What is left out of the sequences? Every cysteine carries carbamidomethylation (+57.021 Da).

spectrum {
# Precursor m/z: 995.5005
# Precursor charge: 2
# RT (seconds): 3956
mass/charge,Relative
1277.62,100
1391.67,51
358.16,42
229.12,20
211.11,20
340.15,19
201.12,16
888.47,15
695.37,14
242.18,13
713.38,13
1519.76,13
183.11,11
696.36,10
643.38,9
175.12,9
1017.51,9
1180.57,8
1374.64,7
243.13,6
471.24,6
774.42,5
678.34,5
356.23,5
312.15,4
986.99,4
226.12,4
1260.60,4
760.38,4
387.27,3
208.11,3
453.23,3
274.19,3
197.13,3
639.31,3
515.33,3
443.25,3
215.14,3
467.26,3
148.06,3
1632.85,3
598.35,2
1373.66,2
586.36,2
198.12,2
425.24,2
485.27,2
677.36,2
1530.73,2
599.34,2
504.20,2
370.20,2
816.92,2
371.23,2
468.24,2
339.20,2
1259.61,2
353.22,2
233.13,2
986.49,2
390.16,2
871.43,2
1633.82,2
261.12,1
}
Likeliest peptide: EVELKNPYENMGAQLVR
Probability: 0.99
Mods: none; Theoretical neutral mass: 1988.9990 Da; Intensity explained: 88%; Bond coverage: 15 of 16; Protein match: Chaperonin GroEL (groEL, A0A0K2G9S5); Location: 58-74; Neutral mass: 1988.986 Da; Residues the ladder does not order: E1-V2
Labelled peaks: 175.12 y1+, 201.12 a2+, 211.11 b2-H2O+, 229.12 b2+, 233.13 PY-CO internal, 242.18 LK internal, 261.12 PY internal, 274.19 y2+, 340.15 b3-H2O+, 353.22 ELK-H2O internal, 356.23 LKN internal, 358.16 b3+, 371.23 ELK internal, 387.27 y3+, 390.16 PYE internal, 443.25 a4+, 453.23 b4-H2O+, 471.24 b4+, 485.27 ELKN internal, 504.20 NPYE internal, 515.33 y4+, 586.36 y5+, 639.31 y11++, 643.38 y6+, 695.37 b6-H2O+, 696.36 b6-NH3+, 713.38 b6+, 760.38 y13++, 774.42 y7+, 816.92 y14++, 871.43 y8-NH3+, 888.47 y8+, 986.49 precursor-H2O++, 986.99 precursor-NH3++, 1017.51 y9+, 1180.57 y10+, 1259.61 y11-H2O+, 1260.60 y11-NH3+, 1277.62 y11+, 1373.66 y12-H2O+, 1374.64 y12-NH3+, 1391.67 y12+, 1519.76 y13+, 1632.85 y14+

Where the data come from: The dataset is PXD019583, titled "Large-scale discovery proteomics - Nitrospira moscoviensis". The sample derives from Nitrospira moscoviensis. The sample: run type: fraction series; strain: M-1; genome: NZ_CP011801.1; material: cells; medium: NOB mineral salts medium with nitrite; setting: membrane bioreactor, steady state; extract: soluble protein fraction, high pH reversed-phase fractionated; fraction: high pH fraction 4. Enzymatic digestion was performed using trypsin. The experiment used Q Exactive as its mass spectrometer.